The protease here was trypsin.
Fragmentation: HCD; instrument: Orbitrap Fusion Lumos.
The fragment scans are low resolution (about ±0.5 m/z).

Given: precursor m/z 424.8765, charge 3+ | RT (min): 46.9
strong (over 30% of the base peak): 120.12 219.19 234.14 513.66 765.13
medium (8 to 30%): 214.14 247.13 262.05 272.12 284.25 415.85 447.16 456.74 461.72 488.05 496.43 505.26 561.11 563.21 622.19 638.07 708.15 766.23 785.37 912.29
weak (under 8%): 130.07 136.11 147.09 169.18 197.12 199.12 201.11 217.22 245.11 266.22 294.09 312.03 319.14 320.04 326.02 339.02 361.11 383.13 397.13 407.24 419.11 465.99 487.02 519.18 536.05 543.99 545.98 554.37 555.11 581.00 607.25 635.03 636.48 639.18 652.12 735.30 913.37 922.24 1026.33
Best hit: FVNFGFNYHK (0.99)
Mods: none
Elemental formula: C63H81N15O14
Theoretical neutral mass: 1271.6087 Da
Precursor mass error: -0.8 ppm
Explained intensity: 56%
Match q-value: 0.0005
Neutral mass: 1271.608 Da
Fragment annotation: 120.12 (immonium F); 136.11 (immonium Y); 147.09 (y1); 219.19 (a2); 247.13 (b2); 284.25 (y2); 361.11 (b3); 383.13 (y6++); 447.16 (y3); 456.74 (y7++); 513.66 (y8++); 561.11 (y4); 563.21 (y9++); 708.15 (y5); 765.13 (y6); 766.23 (y6 isotope); 912.29 (y7); 913.37 (y7 isotope); 1026.33 (y8)